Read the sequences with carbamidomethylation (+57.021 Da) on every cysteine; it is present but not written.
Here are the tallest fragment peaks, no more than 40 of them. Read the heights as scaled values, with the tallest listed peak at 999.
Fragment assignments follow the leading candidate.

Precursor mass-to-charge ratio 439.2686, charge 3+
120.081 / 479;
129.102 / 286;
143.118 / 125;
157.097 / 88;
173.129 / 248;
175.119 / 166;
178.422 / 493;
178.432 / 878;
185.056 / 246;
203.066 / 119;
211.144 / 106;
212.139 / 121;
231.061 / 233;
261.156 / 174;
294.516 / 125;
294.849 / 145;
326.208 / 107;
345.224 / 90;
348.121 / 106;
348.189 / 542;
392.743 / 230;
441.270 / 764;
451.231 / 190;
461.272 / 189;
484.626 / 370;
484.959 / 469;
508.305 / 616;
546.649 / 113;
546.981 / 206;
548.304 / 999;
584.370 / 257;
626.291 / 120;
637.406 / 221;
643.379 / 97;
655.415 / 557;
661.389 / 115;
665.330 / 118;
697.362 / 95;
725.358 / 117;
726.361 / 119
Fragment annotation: 261.16 is y_2 | 348.19 is y_3 | 461.27 is y_4 | 548.30 is y_5 | 661.39 is y_6 | 655.42 is b_7 | 129.10 is y_1-18 | 643.38 is y_6-18 | 637.41 is b_7-18 | 143.12 is a_2
Proposed peptide: GLKLATALSLSNK
Posterior probability: 99%
Mods: none
Calculated monoisotopic mass: 1314.7871 Da
Precursor error: -2.4 ppm
Bonds covered: 5 of 12
Organism: Homo sapiens
Order not fixed by the main ion series: G1-A7, N12-K13

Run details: Biological source: Homo sapiens. Sample conditions: material: synovial fluid, immunoprecipitated; clinical group: rheumatoid arthritis. Protein cleavage by trypsin. MS/MS on Orbitrap Fusion Lumos, fragmentation by HCD.